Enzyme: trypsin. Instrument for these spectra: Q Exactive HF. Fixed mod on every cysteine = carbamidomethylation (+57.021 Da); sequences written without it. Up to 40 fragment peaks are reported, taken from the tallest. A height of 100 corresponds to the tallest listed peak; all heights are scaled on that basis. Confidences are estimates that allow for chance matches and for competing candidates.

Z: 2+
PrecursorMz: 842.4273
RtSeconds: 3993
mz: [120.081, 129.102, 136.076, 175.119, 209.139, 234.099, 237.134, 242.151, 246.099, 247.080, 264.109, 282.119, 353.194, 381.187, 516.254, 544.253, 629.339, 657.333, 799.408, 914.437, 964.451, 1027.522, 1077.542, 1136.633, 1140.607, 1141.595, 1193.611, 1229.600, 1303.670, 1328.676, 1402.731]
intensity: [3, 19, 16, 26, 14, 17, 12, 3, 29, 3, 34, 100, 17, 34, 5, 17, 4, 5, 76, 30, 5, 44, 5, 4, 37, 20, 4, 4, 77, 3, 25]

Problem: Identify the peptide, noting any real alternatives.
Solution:
1. GSHVYLIDGSGYIFR, 0.99

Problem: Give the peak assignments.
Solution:
175.119 y1
799.408 y7
914.437 y8
1027.522 y9
1140.607 y10
1303.670 y11
1402.731 y12
282.119 b3
381.187 b4
544.253 b5
657.333 b6
264.109 b3-H2O
353.194 a4
516.254 a5
629.339 a6
209.139 int HV-CO
237.134 int HV
120.081 F immonium
136.076 Y immonium